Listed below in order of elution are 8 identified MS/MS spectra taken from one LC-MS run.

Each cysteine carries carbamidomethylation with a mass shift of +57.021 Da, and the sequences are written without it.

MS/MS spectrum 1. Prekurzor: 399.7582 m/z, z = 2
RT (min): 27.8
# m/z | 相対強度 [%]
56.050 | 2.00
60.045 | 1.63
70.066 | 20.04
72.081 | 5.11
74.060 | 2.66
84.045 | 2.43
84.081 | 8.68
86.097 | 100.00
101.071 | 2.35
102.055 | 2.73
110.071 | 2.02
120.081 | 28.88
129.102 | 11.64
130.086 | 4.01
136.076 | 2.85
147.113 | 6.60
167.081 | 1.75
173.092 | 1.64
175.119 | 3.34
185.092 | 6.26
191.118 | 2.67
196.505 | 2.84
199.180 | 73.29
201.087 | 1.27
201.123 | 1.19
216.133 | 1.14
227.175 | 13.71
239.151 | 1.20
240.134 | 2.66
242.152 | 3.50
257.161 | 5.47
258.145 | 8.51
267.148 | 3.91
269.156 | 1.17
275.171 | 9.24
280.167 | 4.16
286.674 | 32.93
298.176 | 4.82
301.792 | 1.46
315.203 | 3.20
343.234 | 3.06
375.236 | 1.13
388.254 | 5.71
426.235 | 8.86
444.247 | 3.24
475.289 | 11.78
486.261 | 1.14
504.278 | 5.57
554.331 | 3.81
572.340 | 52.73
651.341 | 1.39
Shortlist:
1) LLPSIQK (firm, 98%)
Modified residues: none; Molecular formula: C37H67N9O10; Precursor error: +0.9 ppm; Bonds covered: 5 of 6; Protein match: Autophagy-related protein 11 (SMACR_04225, A0A8S8ZU56); Protein's organism: Sordaria macrospora
Marked peaks: 60.045 Imm-S, 70.066 Imm-P, 84.045 Imm-Q-NH3, 84.081 Imm-K-NH3, 86.097 Imm-L/I, 101.071 Imm-Q, 129.102 y1-H2O, 130.086 y1-NH3, 147.113 y1, 167.081 internal PS-H2O, 185.092 internal PS, 199.180 a2, 201.123 internal SI, 227.175 b2, 242.152 internal IQ, 257.161 y2-H2O, 258.145 y2-NH3, 275.171 y2, 280.167 internal LPS-H2O, 286.674 y5++, 298.176 internal LPS, 388.254 y3, 426.235 internal PSIQ, 475.289 y4, 554.331 y5-H2O, 572.340 y5

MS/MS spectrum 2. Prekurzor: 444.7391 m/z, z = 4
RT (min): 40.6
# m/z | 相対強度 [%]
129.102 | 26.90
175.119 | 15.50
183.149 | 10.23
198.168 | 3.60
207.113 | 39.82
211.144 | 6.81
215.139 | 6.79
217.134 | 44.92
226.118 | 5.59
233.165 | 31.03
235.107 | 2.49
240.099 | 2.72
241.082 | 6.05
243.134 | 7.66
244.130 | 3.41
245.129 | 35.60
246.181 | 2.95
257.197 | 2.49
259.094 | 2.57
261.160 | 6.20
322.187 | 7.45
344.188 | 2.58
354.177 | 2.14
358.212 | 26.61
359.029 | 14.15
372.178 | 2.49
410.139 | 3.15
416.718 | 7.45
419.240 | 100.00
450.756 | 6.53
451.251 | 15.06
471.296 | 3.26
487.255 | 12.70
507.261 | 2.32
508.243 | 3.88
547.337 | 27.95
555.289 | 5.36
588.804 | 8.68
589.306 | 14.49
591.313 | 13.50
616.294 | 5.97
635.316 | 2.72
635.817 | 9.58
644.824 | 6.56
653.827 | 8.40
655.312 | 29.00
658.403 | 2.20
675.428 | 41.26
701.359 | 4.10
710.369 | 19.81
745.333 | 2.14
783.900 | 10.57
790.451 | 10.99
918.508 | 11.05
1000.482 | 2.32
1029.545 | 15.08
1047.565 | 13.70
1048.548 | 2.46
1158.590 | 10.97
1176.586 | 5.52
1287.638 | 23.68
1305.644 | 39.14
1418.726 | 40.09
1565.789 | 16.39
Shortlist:
1) LPFLEEEQDKKPFR (firm, 99%)
Modified residues: none; Molecular formula: C82H126N20O24; Precursor error: +1.1 ppm; Bonds covered: 12 of 13; Protein match: glutaminase (SMACR_04670, A0A8S8ZTD2); Protein's organism: Sordaria macrospora
Marked peaks: 175.119 y1, 183.149 a2, 211.144 b2, 215.139 internal LE-CO, 217.134 internal PF-CO, 233.165 internal FL-CO, 241.082 internal EE-H2O, 243.134 internal LE, 244.130 internal DK, 245.129 internal PF, 257.197 internal KK, 259.094 internal EE, 261.160 internal FL, 322.187 y2, 358.212 b3, 372.178 internal LEE, 419.240 y3, 450.756 y7-H2O++, 451.251 y7-NH3++, 471.296 b4, 487.255 internal PFLE, 547.337 y4, 588.804 y9++, 616.294 internal PFLEE, 658.403 y5-NH3, 675.428 y5, 701.359 y11-NH3++, 790.451 y6, 918.508 y7, 1029.545 y8-H2O, 1047.565 y8, 1158.590 y9-H2O, 1287.638 y10-H2O, 1305.644 y10, 1418.726 y11, 1565.789 y12

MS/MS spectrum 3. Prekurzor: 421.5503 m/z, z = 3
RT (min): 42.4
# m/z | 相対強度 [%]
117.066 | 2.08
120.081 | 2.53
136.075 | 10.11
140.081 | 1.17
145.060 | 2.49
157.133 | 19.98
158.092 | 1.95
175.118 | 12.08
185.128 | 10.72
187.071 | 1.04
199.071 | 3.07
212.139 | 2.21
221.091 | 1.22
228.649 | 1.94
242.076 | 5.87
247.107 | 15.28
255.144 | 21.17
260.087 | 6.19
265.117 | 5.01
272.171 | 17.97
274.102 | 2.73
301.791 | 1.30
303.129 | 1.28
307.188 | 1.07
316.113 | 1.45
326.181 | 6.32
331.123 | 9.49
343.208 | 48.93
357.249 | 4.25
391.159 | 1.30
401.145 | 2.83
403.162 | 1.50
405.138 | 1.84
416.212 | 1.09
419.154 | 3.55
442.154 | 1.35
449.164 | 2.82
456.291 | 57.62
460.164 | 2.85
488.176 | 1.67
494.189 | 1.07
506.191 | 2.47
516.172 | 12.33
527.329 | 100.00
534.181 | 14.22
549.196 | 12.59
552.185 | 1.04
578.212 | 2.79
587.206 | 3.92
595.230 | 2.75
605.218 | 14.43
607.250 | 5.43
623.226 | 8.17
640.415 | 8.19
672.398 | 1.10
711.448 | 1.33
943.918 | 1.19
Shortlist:
1) EYGSDAIAIAPR (firm, 99%)
Modified residues: none; Molecular formula: C55H87N15O19; Precursor error: -0.9 ppm; Bonds covered: 7 of 11; Protein match: Uncharacterized protein (SMACR_08187, A0A8S8ZLK3); Protein's organism: Sordaria macrospora
Marked peaks: 117.066 internal GS-CO, 136.075 Imm-Y, 145.060 internal GS, 157.133 internal AI-CO, 158.092 y1-NH3, 175.118 y1, 185.128 internal AI, 187.071 internal DA, 221.091 internal YG, 228.649 y4++, 242.076 internal GSD-H2O, 255.144 y2-NH3, 260.087 internal GSD, 265.117 a2, 272.171 y2, 274.102 internal SDA, 326.181 y3-NH3, 331.123 internal GSDA, 343.208 y3, 419.154 b4-H2O, 456.291 y4, 527.329 y5, 534.181 b5-H2O, 595.230 a6, 605.218 b6-H2O, 623.226 b6, 640.415 y6, 711.448 y7

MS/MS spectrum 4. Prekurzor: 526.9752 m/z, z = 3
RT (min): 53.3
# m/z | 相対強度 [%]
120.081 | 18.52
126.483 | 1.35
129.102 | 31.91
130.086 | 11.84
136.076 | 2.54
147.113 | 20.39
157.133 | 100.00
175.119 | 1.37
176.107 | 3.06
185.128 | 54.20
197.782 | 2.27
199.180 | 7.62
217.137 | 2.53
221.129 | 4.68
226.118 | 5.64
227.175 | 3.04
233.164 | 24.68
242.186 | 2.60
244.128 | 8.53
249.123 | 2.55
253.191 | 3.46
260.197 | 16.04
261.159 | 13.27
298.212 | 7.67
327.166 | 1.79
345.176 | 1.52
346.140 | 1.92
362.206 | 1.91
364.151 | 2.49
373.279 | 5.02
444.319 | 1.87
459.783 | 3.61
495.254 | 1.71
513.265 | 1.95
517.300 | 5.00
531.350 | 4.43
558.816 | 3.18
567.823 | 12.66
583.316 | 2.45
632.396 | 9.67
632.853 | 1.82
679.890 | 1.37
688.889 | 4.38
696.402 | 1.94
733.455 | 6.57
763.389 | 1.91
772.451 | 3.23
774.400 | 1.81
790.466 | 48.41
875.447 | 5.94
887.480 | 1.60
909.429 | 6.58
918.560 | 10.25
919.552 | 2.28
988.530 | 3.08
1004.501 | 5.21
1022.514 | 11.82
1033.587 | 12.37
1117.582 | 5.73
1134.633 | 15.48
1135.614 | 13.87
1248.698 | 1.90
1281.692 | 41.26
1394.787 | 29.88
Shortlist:
1) ALLFTDKGTTSALLK (firm, 99%)
Modified residues: none; Molecular formula: C72H123N17O22; Precursor error: +0.6 ppm; Bonds covered: 12 of 14; Protein match: protein disulfide-isomerase (SMACR_01494, A0A8S8ZG83); Protein's organism: Sordaria macrospora
Marked peaks: 120.081 Imm-F, 129.102 y1-H2O, 130.086 y1-NH3, 147.113 y1, 157.133 a2, 185.128 b2, 199.180 internal LL-CO, 221.129 internal FT-CO, 227.175 internal LL, 233.164 internal LF-CO, 242.186 y2-H2O, 244.128 internal DK, 249.123 internal FT, 260.197 y2, 261.159 internal LF, 298.212 b3, 327.166 internal TDK-H2O, 345.176 internal TDK, 346.140 internal FTD-H2O, 362.206 internal LFT, 364.151 internal FTD, 373.279 y3, 444.319 y4, 459.783 y9++, 517.300 y10++, 531.350 y5, 558.816 y11-H2O++, 567.823 y11++, 632.396 y6, 688.889 y13-H2O++, 772.451 y8-H2O, 790.466 y8, 918.560 y9, 1033.587 y10, 1117.582 b11-H2O, 1134.633 y11, 1281.692 y12, 1394.787 y13

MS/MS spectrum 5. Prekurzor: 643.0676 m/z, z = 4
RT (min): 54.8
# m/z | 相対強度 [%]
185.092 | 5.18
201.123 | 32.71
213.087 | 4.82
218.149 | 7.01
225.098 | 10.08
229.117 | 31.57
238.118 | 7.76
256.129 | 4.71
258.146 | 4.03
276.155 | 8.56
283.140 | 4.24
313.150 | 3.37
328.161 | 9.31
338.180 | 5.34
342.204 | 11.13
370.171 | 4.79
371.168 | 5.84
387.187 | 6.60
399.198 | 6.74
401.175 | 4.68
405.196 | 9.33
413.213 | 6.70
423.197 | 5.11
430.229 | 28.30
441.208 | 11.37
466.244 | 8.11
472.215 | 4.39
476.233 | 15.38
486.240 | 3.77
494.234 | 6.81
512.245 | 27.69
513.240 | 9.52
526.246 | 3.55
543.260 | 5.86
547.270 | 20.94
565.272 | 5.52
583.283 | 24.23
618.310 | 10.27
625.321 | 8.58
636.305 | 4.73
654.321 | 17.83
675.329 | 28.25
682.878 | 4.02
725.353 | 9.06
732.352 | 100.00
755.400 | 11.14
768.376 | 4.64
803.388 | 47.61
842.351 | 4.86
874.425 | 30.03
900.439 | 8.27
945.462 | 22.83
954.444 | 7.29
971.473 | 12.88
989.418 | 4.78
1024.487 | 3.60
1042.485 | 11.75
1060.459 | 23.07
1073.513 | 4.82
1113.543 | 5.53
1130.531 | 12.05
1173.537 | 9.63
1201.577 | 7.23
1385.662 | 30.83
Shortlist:
1) DLLSNVGSGGAAAAPSAGGAAAAGGAAAEEK (firm, 99%)
Modified residues: none; Molecular formula: C105H173N33O42; Precursor error: -0.1 ppm; Bonds covered: 19 of 30; Protein match: Large ribosomal subunit protein P1 (SMACR_05520, A0A8S8ZTY9); Protein's organism: Sordaria macrospora
Marked peaks: 185.092 internal PS, 201.123 a2, 229.117 b2, 238.118 internal APS-H2O, 256.129 internal APS, 258.146 y2-H2O, 276.155 y2, 313.150 internal PSAG, 342.204 b3, 370.171 internal PSAGG, 387.187 y3-H2O, 405.196 y3, 441.208 internal PSAGGA, 476.233 y4, 526.246 b5-NH3, 547.270 y5, 618.310 y6, 625.321 b6-NH3, 675.329 y7, 732.352 y8, 768.376 b8-H2O, 803.388 y9, 874.425 y10, 900.439 b10, 945.462 y11, 954.444 b11-NH3, 971.473 b11, 1073.513 y13, 1113.543 b13, 1130.531 y14, 1201.577 y15, 1385.662 y17
Likely co-fragmented peptide: EGDAKPDEFAIIPDPDAK, 3+, precursor 643.31. Ions: 218.149 y2, 430.229 y4, 842.351 b8, 989.418 b9, 1060.459 b10, 1173.537 b11

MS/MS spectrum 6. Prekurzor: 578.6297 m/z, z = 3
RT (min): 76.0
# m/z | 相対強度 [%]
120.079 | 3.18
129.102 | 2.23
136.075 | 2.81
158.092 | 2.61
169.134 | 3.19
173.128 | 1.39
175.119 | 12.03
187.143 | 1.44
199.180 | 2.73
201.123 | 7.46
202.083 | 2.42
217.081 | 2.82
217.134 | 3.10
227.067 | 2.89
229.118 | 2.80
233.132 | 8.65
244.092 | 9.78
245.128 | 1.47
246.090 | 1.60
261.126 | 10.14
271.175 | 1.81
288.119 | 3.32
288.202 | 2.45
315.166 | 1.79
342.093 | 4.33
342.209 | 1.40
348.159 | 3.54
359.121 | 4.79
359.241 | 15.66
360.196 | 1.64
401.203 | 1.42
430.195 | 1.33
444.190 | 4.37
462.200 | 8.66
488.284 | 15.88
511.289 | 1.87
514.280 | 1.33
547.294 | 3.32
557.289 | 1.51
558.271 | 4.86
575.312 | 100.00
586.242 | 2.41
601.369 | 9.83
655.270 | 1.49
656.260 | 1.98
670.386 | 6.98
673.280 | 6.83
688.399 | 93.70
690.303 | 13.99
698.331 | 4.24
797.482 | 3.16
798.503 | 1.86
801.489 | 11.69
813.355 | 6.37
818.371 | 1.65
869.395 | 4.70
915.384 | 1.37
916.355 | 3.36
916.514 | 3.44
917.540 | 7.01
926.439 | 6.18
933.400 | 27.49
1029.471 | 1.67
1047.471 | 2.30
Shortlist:
1) M(+15.99)LSNLDQDILSEALR (firm, 99%)
Modified residues: oxidation on M1; Molecular formula: C72H124N20O27S; Precursor error: +0.4 ppm; Bonds covered: 12 of 14; Protein match: HECT-type E3 ubiquitin transferase (SMACR_00686, A0A8S8ZV61); Protein's organism: Sordaria macrospora
Marked peaks: 158.092 y1-NH3, 173.128 internal LS-CO, 175.119 y1, 201.123 internal LS, 202.083 internal SN, 217.081 internal SE, 229.118 internal LD, 233.132 a2, 244.092 internal DQ, 261.126 b2, 271.175 y2-NH3, 288.119 internal SEA, 288.202 y2, 315.166 internal LSN, 342.209 y3-NH3, 348.159 b3, 359.121 internal DQD, 359.241 y3, 401.203 internal LSEA, 430.195 internal SNLD, 444.190 b4-H2O, 462.200 b4, 488.284 y4, 511.289 b5-CH4SO, 514.280 y9-NH3++, 575.312 y5, 670.386 y6-H2O, 673.280 b6-NH3, 688.399 y6, 690.303 b6, 801.489 y7, 818.371 b7, 869.395 b8-CH4SO, 915.384 b8-H2O, 916.355 b8-NH3, 916.514 y8, 933.400 b8, 1029.471 b9-NH3

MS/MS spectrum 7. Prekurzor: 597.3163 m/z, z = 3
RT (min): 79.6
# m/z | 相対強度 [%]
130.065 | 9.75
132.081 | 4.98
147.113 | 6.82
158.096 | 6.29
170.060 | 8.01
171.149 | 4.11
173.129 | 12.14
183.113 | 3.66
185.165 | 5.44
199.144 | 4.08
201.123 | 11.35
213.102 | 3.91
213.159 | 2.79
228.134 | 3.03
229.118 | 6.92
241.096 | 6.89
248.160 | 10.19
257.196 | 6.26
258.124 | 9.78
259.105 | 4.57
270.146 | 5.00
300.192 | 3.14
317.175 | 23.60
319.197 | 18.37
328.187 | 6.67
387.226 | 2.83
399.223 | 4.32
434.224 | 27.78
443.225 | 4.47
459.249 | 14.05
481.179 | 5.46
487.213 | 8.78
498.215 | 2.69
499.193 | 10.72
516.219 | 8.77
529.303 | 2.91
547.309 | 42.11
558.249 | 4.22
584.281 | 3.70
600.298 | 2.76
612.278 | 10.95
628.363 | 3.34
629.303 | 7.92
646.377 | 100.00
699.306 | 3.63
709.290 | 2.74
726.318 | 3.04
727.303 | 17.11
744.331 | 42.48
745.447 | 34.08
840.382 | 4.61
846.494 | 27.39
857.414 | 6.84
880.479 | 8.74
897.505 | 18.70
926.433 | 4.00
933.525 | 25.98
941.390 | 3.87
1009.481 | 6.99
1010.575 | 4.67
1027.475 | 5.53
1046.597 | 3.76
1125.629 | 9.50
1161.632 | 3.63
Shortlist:
1) WAGSNLDLSTVVIDATK (firm, 99%)
Modified residues: none; Molecular formula: C79H128N20O27; Precursor error: +0.7 ppm; Bonds covered: 13 of 16; Protein match: Uncharacterized protein (SMACR_04869, A0A8S9A0G9); Protein's organism: Sordaria macrospora
Marked peaks: 147.113 y1, 171.149 internal VV-CO, 173.129 internal LS-CO, 183.113 internal LS-H2O, 185.165 internal VI-CO, 199.144 internal VV, 201.123 internal LS, 213.159 internal VI, 228.134 internal NL, 229.118 internal LD, 248.160 y2, 258.124 b2, 259.105 internal GSN, 300.192 internal TVV, 319.197 y3, 328.187 internal VID, 387.226 internal STVV, 399.223 internal VIDA, 434.224 y4, 498.215 b5-H2O, 499.193 b5-NH3, 516.219 b5, 529.303 y5-H2O, 547.309 y5, 612.278 b6-NH3, 628.363 y6-H2O, 629.303 b6, 646.377 y6, 726.318 b7-H2O, 727.303 b7-NH3, 744.331 b7, 745.447 y7, 840.382 b8-NH3, 846.494 y8, 857.414 b8, 926.433 b9-H2O, 933.525 y9, 1027.475 b10-H2O, 1161.632 y11

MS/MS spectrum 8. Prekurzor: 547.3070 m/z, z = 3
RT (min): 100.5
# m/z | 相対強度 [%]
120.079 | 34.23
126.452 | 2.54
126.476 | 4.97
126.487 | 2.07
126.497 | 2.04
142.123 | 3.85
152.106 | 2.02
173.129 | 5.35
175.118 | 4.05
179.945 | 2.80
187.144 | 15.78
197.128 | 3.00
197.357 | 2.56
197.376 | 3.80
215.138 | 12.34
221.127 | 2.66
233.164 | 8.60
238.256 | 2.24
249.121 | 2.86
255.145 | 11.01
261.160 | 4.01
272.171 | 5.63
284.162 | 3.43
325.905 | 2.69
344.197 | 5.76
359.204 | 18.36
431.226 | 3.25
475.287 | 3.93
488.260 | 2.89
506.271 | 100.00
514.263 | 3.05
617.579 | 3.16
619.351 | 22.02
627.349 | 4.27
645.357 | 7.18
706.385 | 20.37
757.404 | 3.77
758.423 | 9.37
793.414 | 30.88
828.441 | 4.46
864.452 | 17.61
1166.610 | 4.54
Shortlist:
1) LTFLSTLASSIFSPR (firm, 99%)
Modified residues: none; Molecular formula: C76H122N18O22; Precursor error: +0.6 ppm; Bonds covered: 10 of 14; Protein match: MYND-type domain-containing protein (SMACR_05877, A0A8S8ZI91); Protein's organism: Sordaria macrospora
Marked peaks: 120.079 Imm-F, 175.118 y1, 187.144 a2, 197.128 b2-H2O, 215.138 b2, 221.127 internal TF-CO, 233.164 internal FL-CO, 249.121 internal TF, 255.145 y2-NH3, 261.160 internal FL, 272.171 y2, 344.197 b3-H2O, 359.204 y3, 475.287 b4, 488.260 y4-H2O, 506.271 y4, 619.351 y5, 645.357 b6-H2O, 706.385 y6, 793.414 y7, 864.452 y8

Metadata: The sample material stems from Sordaria macrospora. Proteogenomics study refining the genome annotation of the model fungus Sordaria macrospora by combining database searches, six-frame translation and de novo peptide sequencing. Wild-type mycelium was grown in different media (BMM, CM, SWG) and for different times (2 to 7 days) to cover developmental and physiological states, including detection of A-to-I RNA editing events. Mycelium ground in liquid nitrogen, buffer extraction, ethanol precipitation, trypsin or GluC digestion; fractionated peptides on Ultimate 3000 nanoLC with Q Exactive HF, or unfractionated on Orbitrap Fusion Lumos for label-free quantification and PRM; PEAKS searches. Conditions of this sample: strain: R19027 (wild type); genotype: wild type; genome: PRJNA391581; material: mycelium; time: 7 days; medium: BMM liquid medium; method: trypsin digestion, pH 8. Proteins were cut into peptides with trypsin.